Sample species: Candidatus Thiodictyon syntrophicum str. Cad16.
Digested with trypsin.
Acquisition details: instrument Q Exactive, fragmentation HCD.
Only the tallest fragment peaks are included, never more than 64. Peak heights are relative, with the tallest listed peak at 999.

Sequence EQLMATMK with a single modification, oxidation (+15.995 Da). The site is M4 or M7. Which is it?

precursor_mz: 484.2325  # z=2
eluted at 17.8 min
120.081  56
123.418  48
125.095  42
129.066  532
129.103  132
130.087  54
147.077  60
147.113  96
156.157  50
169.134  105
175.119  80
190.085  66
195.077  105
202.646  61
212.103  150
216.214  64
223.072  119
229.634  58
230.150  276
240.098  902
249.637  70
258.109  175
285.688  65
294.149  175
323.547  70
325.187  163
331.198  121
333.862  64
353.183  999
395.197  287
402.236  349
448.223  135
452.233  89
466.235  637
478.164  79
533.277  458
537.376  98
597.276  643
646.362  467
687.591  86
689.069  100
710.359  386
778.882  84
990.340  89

Judged by y2 at 294.149, y3 at 395.197 and y4 at 466.235, the fit is to M7 and not to M4. Result: site M7, EQLMATM[Oxidation]K.

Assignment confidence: confident, 99%
Matched peaks: 147.11 = y1 +K | 294.15 = y2 +M[Oxidation] | 395.20 = y3 +T | 466.24 = y4 +A | 597.28 = y5 +M | 710.36 = y6 +L | 258.11 = b2 +EQ | 129.10 = y1-H2O | 130.09 = y1-NH3 | 230.15 = y2-CH4SO | 331.20 = y3-CH4SO | 402.24 = y4-CH4SO | 448.22 = y4-H2O | 533.28 = y5-CH4SO | 646.36 = y6-CH4SO | 240.10 = b2-H2O | 353.18 = b3-H2O | 452.23 = prec-CH4SO²⁺